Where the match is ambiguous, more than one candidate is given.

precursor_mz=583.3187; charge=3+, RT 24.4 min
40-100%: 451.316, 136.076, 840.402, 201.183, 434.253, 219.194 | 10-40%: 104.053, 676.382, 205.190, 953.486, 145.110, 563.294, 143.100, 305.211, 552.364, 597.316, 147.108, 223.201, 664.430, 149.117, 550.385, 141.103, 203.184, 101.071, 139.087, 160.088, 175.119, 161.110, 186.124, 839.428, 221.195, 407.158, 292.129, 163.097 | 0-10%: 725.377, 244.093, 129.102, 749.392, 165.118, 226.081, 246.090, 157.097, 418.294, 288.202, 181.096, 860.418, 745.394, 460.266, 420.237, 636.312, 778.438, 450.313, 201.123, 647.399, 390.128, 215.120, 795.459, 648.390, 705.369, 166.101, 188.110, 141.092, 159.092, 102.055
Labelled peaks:
* 451.316 = y(1)
* 136.076 = imm Y
* 840.402 = b(4)
* 434.253 = b(1)
* 104.053 = imm M
* 953.486 = b(5)
* 305.211 = cleaved tag
* 597.316 = b(2)
* 664.430 = y(3)
* 550.385 = y(2)
* 101.071 = imm Q
* 292.129 = YQ internal
* 725.377 = b(3)
* 244.093 = QD internal
* 246.090 = MN internal
* 778.438 = y(4)-NH3
* 647.399 = y(3)-NH3
* 795.459 = y(4)
* 102.055 = imm E
Proposed peptide: (+304.21)-EYQDLMNVK(+304.21) 99%
Modified residues: an iTRAQ 8-plex tag on the N-terminus and an iTRAQ 8-plex tag on K9
Error: -5.3 ppm
Explained intensity: 47%
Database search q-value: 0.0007
Precursor neutral mass: 1746.934 Da
Residues whose order the peaks leave open: none

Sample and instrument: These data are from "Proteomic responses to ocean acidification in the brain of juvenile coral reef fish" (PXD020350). Sample from Acanthochromis polyacanthus. Experimental condition: material: whole brain; time: juvenile, 5 weeks old; extract: protein, tryptic peptides, SCX fractionated; mixed channels: control and elevated CO2 (short-term, long-term, inter-generational) for sensitive and tolerant parental phenotypes. Digestion was done with trypsin. Source instrument: Q Exactive HF.